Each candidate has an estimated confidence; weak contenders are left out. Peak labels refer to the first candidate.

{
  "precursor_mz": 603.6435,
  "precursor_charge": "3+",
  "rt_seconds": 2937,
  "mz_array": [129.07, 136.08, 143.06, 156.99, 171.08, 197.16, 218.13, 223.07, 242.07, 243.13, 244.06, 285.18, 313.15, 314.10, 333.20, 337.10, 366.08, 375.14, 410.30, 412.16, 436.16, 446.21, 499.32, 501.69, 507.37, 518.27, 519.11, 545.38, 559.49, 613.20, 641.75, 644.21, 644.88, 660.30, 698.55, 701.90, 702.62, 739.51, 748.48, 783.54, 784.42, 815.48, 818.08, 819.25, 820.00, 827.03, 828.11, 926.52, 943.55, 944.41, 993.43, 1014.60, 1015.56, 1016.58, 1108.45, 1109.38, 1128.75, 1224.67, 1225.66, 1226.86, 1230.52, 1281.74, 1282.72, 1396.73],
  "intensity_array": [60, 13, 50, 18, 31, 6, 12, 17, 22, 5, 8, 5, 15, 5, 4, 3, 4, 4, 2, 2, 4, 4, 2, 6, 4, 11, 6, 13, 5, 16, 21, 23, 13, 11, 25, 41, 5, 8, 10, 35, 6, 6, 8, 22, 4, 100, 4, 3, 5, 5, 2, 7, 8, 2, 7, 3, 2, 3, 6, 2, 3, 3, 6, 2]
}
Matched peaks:
375.14: y3+ +ISR
446.21: y4+ +A
545.38: y5+ +V
660.30: y6+ +D
501.69: y9++ +RSV
559.49: y10++ +D
1230.52: y11+ +L
644.21: y12++ +G
701.90: y13++ +D
783.54: y14++ +Y
827.03: y15++ +S
156.99: b2+ +GV
129.07: a2+
818.08: b16++ or y15-H2O++
136.08: imm. Y
Match: GVSYDGLDRSVDVAISR (0.99)
Elemental formula: C76H125N23O28 | Precursor mass error: +1.2 ppm | Cleavages seen: 11 of 16 | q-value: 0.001 | Measured neutral mass: 1807.909 Da | Residues the ladder does not order: G1-V2, R9-V11, I15-R17

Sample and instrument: Protease: trypsin. Fragmentation was carried out by HCD, with Orbitrap Fusion as the instrument. Fragments were measured at unit resolution, so match them within 0.5 m/z.